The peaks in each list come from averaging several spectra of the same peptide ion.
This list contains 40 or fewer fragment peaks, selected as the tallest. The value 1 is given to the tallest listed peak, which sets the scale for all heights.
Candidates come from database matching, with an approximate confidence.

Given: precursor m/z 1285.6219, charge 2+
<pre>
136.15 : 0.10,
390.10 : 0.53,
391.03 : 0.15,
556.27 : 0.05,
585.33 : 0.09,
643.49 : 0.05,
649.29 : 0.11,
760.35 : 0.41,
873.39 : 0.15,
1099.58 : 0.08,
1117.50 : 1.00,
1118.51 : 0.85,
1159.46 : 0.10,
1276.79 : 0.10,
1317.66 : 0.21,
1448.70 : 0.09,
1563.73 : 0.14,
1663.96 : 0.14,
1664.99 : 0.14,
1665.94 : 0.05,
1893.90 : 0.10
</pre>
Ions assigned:
760.35	y8
873.39	y9 +I
1117.50	y11 +PF
1317.66	y13 +SL
1448.70	y14 +M
1563.73	y15 +N[+0.9840]
1893.90	y18 +TQT
390.10	b3 +M[+15.9949]EL
1099.58	y11-H2O
649.29	a6
1276.79	parent-H2O++
391.03	b3 M+1
1118.51	y11 M+1
What it could be:
1. M[+15.9949]ELSSLTQTN[+0.9840]MSLPFITATADGPK | moderate
2. M[+15.9949]ELSSLTQ[+0.9840]TNMSLPFITATADGPK | very weak
The doubt is over which residue is modified.

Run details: Species sampled: Zea mays. Method used for fragmentation: HCD. MS2 resolution: low (0.5 m/z tolerance).